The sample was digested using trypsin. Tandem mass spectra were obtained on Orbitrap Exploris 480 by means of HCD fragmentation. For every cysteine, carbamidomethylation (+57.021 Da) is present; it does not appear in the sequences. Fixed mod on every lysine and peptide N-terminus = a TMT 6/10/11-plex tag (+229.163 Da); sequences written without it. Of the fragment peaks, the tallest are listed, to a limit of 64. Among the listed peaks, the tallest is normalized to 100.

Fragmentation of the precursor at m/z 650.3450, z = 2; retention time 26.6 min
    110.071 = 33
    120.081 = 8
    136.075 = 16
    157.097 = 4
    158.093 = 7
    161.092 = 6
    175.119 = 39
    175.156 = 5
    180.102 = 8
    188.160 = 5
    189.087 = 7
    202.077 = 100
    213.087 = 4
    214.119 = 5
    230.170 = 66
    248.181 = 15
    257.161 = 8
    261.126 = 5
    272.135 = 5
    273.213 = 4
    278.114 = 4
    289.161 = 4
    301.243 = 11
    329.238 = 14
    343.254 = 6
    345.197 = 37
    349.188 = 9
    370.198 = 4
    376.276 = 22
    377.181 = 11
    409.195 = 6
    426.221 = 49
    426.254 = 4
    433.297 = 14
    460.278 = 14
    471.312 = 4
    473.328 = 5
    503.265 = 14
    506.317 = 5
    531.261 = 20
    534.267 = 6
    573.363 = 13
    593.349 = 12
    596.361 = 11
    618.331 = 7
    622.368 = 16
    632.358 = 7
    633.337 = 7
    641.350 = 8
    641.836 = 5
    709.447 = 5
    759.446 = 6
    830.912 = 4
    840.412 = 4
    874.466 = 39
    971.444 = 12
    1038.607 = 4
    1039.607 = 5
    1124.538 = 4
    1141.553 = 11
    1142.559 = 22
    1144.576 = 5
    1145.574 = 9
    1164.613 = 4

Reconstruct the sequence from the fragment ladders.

The precursor appears at m/z 650.3450 with charge 2+; its neutral mass is 1298.675 Da.

y series, C-terminal end first, starting from the mass of water plus a proton (19.018):
y1 175.119: +156.101 = R
y2 289.161: +114.042 = N
y3 426.221: +137.060 = H
y? 840.412: +414.191 = a gap, left open
y? 971.444: +131.032 = M
Spacing between the final y ion and MH+: 328.24 = V with the terminal +229.16

The b series goes from the N-terminus, and its starting value is a proton (1.007):
b1 329.238: +328.231 = V with the terminal +229.16
b2 460.278: +131.040 = M
b3 573.363: +113.085 = L/I
b4 759.446: +186.083 = W
b5 874.466: +115.020 = D
Between the last b ion and the whole peptide (MH+ - H2O): 407.21 = a gap, left open

VMIWDHNR, calculated mass 1298.676 Da, is the peptide that was matched. These steps cannot tell L from I.

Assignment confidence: 99%
Interpreted peaks: 110.071 (imm H), 158.093 (y1-17), 175.119 (y1), 230.170 (whole tag), 272.135 (y2-17), 289.161 (y2), 301.243 (a1), 329.238 (b1), 409.195 (y3-17), 426.221 (y3), 460.278 (b2), 573.363 (b3), 641.836 (parent-17^2), 759.446 (b4), 840.412 (y6), 874.466 (b5), 971.444 (y7)